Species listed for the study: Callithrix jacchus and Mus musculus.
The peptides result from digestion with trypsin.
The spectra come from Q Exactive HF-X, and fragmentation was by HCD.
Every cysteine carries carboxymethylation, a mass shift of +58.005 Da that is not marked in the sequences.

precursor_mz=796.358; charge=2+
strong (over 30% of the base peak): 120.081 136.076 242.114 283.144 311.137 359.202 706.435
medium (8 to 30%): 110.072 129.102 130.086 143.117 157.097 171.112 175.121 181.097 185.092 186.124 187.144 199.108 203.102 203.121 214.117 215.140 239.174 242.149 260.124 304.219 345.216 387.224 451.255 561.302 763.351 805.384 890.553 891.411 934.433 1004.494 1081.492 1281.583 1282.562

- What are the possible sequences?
  1) FYAEFESLMDPSR | firm, 99%

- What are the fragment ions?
  120.081 [immonium F], 136.076 [immonium Y], 157.097 [int. PS-CO], 175.121 [y1], 185.092 [int. PS], 283.144 [a2], 311.137 [b2], 359.202 [y3], 805.384 [y7], 934.433 [y8], 1081.492 [y9], 1281.583 [y11]

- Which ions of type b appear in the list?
  b2.

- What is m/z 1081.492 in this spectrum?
  It is y9 at m/z 1081.492: the last 9 residues (FESLMDPSR), charge 1+.

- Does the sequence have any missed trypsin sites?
  None present.

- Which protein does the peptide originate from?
  Rap guanine nucleotide exchange factor 4 (Rapgef4, Q9EQZ6, Mus musculus), residues 892 to 904; it is shared, with other genes numbering 1.